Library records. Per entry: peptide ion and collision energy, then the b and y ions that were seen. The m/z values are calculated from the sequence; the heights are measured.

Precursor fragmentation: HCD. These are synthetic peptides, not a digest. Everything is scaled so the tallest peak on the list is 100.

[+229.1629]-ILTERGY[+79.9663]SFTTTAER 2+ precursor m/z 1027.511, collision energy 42
175.119 100 y(1)
304.162 14 y(2)
343.254 71 b(1)
375.199 15 y(3)
456.338 37 b(2)
476.246 10 y(4)
557.386 18 b(3)
577.294 10 y(5)
678.342 5 y(6)
686.429 16 b(4)
842.530 6 b(5)
912.442 4 y(8)
940.456 3 b(14)^2

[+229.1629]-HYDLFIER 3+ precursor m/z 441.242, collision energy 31
175.119 27 y(1)
184.118 9 b(1)^2
265.650 3 b(2)^2
304.162 18 y(2)
323.163 100 b(3)^2
367.229 71 b(1)
379.705 6 b(4)^2
417.246 54 y(3)
530.292 6 b(2)
564.314 77 y(4)
645.319 81 b(3)
677.398 35 y(5)
758.403 19 b(4)
792.425 24 y(6)
905.472 4 b(5)

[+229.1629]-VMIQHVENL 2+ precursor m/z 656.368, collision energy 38
132.102 1 y(1)
246.145 4 y(2)
329.239 8 b(1)
419.744 62 b(5)^2
460.279 20 b(2)
469.278 13 b(6)^2
533.799 13 b(7)^2
573.363 30 b(3)
590.821 3 b(8)^2
611.315 2 y(5)
701.422 100 b(4)
838.481 10 b(5)
937.549 1 b(6)

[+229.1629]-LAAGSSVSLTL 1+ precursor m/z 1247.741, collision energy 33
233.150 4 y(2)
343.254 54 b(1)
414.291 64 b(2)
485.328 59 b(3)
542.350 33 b(4)
629.382 49 b(5)
716.414 96 b(6)
815.482 77 b(7)
834.457 2 y(9)
902.514 100 b(8)
905.494 2 y(10)
1015.599 41 b(9)
1116.646 41 b(10)

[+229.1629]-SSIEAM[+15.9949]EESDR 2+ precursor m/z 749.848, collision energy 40
175.119 100 y(1)
290.146 7 y(2)
317.202 23 b(1)
377.178 27 y(3)
404.234 26 b(2)
506.221 19 y(4)
517.318 22 b(3)
635.263 10 y(5)
646.361 49 b(4)
717.398 38 b(5)
864.433 7 b(6)
993.476 5 b(7)
1122.519 3 b(8)
1182.494 3 y(10)
1324.578 6 b(10)

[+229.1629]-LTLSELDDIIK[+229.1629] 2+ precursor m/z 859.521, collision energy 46
343.254 100 b(1)
376.276 81 y(1)
444.302 81 b(2)
489.360 30 y(2)
557.386 27 b(3)
602.444 18 y(3)
644.418 24 b(4)
717.471 8 y(4)
773.461 21 b(5)
832.498 3 y(5)
886.545 4 b(6)
945.582 2 y(6)
1001.572 8 b(7)
1116.599 21 b(8)
1161.656 1 y(8)
1229.683 1 b(9)

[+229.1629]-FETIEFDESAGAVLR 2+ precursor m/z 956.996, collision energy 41
175.119 83 y(1)
288.203 11 y(2)
377.239 47 b(1)
387.271 7 y(3)
458.309 7 y(4)
506.281 72 b(2)
515.330 12 y(5)
586.367 13 y(6)
607.329 70 b(3)
673.399 45 y(7)
720.413 46 b(4)
802.442 100 y(8)
849.456 73 b(5)
917.469 10 y(9)
996.524 22 b(6)
1064.537 30 y(10)
1111.551 39 b(7)
1193.580 22 y(11)
1240.594 13 b(8)
1306.664 16 y(12)
1327.625 5 b(9)
1407.711 20 y(13)
1455.684 9 b(11)
1526.721 3 b(12)
1536.754 13 y(14)

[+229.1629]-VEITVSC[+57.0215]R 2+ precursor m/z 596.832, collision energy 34
175.119 87 y(1)
329.239 51 b(1)
335.150 15 y(2)
422.182 21 y(3)
458.281 100 b(2)
521.250 13 y(4)
571.365 61 b(3)
622.298 26 y(5)
672.413 100 b(4)
735.382 49 y(6)
771.481 40 b(5)
858.513 28 b(6)
864.424 67 y(7)

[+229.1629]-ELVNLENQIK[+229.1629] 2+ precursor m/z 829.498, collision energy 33
359.213 79 b(1)
376.276 100 y(1)
472.297 78 b(2)
489.360 36 y(2)
571.365 73 b(3)
617.418 20 y(3)
685.408 54 b(4)
731.461 48 y(4)
798.492 37 b(5)
860.504 37 y(5)
927.535 37 b(6)
973.588 19 y(6)
1041.578 13 b(7)
1087.631 41 y(7)
1169.636 23 b(8)
1186.699 21 y(8)
1282.720 16 b(9)
1299.783 15 y(9)

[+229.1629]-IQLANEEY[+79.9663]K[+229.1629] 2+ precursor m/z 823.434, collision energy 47
343.254 91 b(1)
376.276 28 y(1)
471.313 100 b(2)
584.397 23 b(3)
619.305 9 y(2)
655.434 12 b(4)
748.348 2 y(3)
769.477 7 b(5)
898.520 4 b(6)
991.434 1 y(5)
1027.562 3 b(7)
1062.471 2 y(6)

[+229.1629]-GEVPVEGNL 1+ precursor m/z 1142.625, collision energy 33
287.192 5 b(1)
416.234 89 b(2)
432.209 4 y(4)
515.303 100 b(3)
612.355 14 b(4)
628.330 25 y(6)
711.424 19 b(5)
727.398 2 y(7)
840.466 21 b(6)
897.488 5 b(7)
1011.531 7 b(8)

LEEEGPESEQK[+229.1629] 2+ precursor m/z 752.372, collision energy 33
243.134 100 b(2)
372.177 42 b(3)
376.276 76 y(1)
473.756 82 y(6)^2
501.219 15 b(4)
502.267 53 y(7)^2
504.334 96 y(2)
558.241 5 b(5)
566.788 16 y(8)^2
631.309 14 y(9)^2
633.377 65 y(3)
655.293 2 b(6)
695.830 3 y(10)^2
720.409 95 y(4)
784.336 3 b(7)
849.452 14 y(5)
871.368 2 b(8)
946.504 84 y(6)
1000.411 1 b(9)
1003.526 89 y(7)
1132.568 20 y(8)
1261.611 11 y(9)
1390.654 1 y(10)

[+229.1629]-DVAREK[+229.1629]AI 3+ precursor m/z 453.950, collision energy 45
132.102 18 y(1)
203.139 6 y(2)
336.206 18 b(4)^2
345.197 100 b(1)
400.727 7 b(5)^2
423.274 3 y(5)^2
444.266 76 b(2)
458.793 7 y(6)^2
508.327 48 y(7)^2
515.303 52 b(3)
560.397 20 y(3)
689.440 17 y(4)
800.446 17 b(5)

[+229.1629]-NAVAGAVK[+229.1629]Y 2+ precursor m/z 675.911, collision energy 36
344.213 65 b(1)
415.250 100 b(2)
514.319 88 b(3)
539.339 61 y(2)
585.356 86 b(4)
638.407 29 y(3)
642.377 38 b(5)
709.445 14 y(4)
713.414 64 b(6)
766.466 58 y(5)
812.483 42 b(7)
837.503 87 y(6)
936.572 32 y(7)
1007.609 25 y(8)